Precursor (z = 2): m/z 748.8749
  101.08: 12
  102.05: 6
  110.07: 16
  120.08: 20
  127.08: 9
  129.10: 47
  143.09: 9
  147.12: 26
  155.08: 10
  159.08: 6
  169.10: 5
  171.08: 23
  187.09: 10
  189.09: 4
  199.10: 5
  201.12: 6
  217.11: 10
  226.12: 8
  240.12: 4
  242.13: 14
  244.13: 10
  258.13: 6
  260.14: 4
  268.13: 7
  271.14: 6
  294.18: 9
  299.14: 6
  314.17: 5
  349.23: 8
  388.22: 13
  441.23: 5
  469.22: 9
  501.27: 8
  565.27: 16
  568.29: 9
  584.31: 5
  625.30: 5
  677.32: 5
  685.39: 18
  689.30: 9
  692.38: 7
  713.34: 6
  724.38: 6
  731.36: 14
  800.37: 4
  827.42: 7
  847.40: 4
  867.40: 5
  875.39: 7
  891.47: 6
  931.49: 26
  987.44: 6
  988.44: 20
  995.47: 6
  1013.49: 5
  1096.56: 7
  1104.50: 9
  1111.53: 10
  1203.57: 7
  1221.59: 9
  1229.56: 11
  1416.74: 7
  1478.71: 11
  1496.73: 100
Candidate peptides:
* KFDTNAQGGANVFK (fairly confident, 90%)
Error: -4.5 ppm
Matched intensity: 10%
Bond coverage: 6 of 13
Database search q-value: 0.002
Neutral mass: 1495.735 Da
Order taken from the database: K1-F2, D3-N5, G8-N11, F13-K14
Peaks accounted for:
  101.08: 12 ?
  102.05: 6 ?
  110.07: 16 ?
  120.08: 20 Imm-F
  127.08: 9 ?
  129.10: 47 ?
  143.09: 9 ?
  147.12: 26 ?
  155.08: 10 ?
  159.08: 6 ?
  169.10: 5 ?
  171.08: 23 ?
  187.09: 10 ?
  189.09: 4 ?
  199.10: 5 ?
  201.12: 6 ?
  217.11: 10 ?
  226.12: 8 ?
  240.12: 4 ?
  242.13: 14 ?
  244.13: 10 ?
  258.13: 6 ?
  260.14: 4 ?
  268.13: 7 ?
  271.14: 6 ?
  294.18: 9 y2
  299.14: 6 ?
  314.17: 5 ?
  349.23: 8 ?
  388.22: 13 ?
  441.23: 5 ?
  469.22: 9 ?
  501.27: 8 ?
  565.27: 16 ?
  568.29: 9 ?
  584.31: 5 ?
  625.30: 5 ?
  677.32: 5 b6
  685.39: 18 ?
  689.30: 9 ?
  692.38: 7 y7
  713.34: 6 ?
  724.38: 6 ?
  731.36: 14 ?
  800.37: 4 ?
  827.42: 7 ?
  847.40: 4 ?
  867.40: 5 ?
  875.39: 7 ?
  891.47: 6 y9
  931.49: 26 ?
  987.44: 6 ?
  988.44: 20 ?
  995.47: 6 ?
  1013.49: 5 ?
  1096.56: 7 ?
  1104.50: 9 b11
  1111.53: 10 ?
  1203.57: 7 b12
  1221.59: 9 y12
  1229.56: 11 ?
  1416.74: 7 ?
  1478.71: 11 ?
  1496.73: 100 ?

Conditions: The peptides result from digestion with trypsin.